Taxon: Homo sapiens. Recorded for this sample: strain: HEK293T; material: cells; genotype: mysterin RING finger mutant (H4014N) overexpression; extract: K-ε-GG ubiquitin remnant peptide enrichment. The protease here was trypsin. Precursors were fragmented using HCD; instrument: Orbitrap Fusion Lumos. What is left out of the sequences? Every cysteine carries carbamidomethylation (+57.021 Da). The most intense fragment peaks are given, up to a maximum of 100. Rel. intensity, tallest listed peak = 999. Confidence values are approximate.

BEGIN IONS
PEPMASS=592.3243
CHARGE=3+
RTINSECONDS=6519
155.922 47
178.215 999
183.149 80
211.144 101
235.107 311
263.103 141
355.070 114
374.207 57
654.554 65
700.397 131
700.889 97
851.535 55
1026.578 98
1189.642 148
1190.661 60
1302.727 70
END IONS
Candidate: DFLPLYFGWFLTKK
ID confidence: 90%
Lower-ranked matches: none
PTMs: none; Mass error: +0.9 ppm; Matched intensity: 37%; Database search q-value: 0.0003; Protein's organism: Homo sapiens; Residues the ladder does not order: D1-F2, F7-K14
Labelled peaks:
235.107 → a2+
263.103 → b2+
374.207 → internal PLY
700.397 → y11++
1026.578 → y8+
1189.642 → y9+
1302.727 → y10+